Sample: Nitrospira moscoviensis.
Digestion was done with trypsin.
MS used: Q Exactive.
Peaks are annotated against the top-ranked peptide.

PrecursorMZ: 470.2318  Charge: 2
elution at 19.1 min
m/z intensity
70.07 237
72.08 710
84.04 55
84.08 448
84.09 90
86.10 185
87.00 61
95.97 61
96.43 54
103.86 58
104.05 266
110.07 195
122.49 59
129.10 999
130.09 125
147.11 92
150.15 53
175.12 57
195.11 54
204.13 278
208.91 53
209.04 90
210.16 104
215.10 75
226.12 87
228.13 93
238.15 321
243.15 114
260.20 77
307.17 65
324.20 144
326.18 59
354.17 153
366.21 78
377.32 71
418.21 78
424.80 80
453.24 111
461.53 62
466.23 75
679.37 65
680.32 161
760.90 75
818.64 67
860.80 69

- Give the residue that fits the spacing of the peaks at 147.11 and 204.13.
  Here the gap is 57.02, a match for glycine (G) with its residue mass of 57.02.

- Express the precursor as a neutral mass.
  Neutral mass = 2 × (m/z − 1.00728) = 938.449 Da.

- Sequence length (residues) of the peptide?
  8 residues in total.

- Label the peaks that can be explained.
  y1-18 at 129.10; immonium V at 72.08; immonium K-17 at 84.08; y2 at 204.13; immonium M at 104.05; y6 at 680.32; y1-17 at 130.09; y1 at 147.11; y4 at 466.23

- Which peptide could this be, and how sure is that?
  #1 MKDVFDGK 95%